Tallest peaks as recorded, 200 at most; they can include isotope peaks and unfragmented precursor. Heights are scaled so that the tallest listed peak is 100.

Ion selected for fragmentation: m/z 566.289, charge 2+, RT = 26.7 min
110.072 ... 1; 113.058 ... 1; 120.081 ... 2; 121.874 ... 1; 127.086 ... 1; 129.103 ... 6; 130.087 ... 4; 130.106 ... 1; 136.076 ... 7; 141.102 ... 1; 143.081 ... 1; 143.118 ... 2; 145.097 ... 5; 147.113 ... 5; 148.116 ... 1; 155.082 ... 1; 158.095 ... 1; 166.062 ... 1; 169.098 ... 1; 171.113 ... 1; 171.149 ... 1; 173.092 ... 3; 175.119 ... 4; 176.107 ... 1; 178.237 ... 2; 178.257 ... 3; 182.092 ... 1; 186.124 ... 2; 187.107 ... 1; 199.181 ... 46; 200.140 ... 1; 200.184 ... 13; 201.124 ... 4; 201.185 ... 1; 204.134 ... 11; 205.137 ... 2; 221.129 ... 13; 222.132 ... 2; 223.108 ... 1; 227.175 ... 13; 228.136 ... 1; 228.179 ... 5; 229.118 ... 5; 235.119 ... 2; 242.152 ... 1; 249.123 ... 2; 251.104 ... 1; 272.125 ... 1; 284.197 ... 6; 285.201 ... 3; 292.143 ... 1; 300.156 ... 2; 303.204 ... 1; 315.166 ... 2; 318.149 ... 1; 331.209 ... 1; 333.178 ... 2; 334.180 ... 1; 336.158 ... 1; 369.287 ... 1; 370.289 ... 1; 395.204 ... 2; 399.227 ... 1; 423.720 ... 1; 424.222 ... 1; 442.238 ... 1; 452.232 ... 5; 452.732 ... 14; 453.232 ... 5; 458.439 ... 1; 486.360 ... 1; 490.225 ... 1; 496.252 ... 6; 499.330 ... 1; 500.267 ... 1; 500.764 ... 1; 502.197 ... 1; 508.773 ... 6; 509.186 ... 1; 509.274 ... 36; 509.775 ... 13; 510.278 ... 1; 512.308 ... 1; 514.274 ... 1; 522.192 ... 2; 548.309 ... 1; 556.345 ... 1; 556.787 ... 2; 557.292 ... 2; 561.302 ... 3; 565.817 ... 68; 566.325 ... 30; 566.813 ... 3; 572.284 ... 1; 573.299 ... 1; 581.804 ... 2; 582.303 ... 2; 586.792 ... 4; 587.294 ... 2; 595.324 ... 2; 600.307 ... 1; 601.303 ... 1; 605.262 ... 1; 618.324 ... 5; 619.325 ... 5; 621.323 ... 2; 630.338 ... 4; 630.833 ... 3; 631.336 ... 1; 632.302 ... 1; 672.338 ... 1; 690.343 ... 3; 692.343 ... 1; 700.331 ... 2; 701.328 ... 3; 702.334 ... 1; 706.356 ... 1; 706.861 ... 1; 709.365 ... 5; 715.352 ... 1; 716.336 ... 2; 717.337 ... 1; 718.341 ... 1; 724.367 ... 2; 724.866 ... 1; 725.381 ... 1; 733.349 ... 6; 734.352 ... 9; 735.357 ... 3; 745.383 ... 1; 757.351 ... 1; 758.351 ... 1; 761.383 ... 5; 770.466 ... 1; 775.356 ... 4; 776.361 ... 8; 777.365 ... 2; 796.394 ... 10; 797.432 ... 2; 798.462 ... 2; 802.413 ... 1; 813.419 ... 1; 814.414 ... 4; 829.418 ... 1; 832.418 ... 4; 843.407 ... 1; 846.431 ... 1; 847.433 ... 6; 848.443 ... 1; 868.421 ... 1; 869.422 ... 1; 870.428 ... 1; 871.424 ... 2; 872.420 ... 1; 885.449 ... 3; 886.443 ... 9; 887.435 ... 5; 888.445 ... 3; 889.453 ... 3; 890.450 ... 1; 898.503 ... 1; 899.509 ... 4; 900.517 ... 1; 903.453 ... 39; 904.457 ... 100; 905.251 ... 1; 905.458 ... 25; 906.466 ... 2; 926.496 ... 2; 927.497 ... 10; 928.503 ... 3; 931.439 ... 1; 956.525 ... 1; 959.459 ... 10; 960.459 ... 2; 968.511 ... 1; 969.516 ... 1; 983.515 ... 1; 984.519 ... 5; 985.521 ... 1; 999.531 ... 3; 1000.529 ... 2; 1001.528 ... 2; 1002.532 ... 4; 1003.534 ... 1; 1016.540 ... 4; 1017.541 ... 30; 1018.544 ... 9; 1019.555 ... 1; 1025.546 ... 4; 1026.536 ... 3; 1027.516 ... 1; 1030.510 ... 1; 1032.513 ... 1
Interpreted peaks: 158.095 y1-NH3, 175.119 y1, 201.124 a2, 229.118 b2, 300.156 b3, 424.222 b5-H2O, 442.238 b5, 452.232 y9^2, 561.302 y5, 672.338 y6-H2O, 690.343 y6, 761.383 y7, 814.414 y8-H2O, 832.418 y8, 885.449 y9-H2O, 886.443 y9-NH3, 903.453 y9, 1032.513 y10
Interpretation: VEAAAEASLDR
Est. probability: 99%
Other contenders: none
Molecular formula: C46H78N14O19; Bond coverage: 7 of 10
Likely co-fragmented peptide: TFSTPHGGGGPGSGPVGVK (3+), giving 147.113 y1, 249.123 b2, 303.204 y3, 336.158 b3, 556.345 y6, 1025.546 y13

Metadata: The sample comes from Moorella thermoacetica ATCC 39073. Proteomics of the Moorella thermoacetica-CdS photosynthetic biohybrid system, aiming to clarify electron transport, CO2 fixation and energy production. The peptides come from proteins digested with trypsin. The instrument was Orbitrap Fusion Lumos, and the fragmentation method was HCD.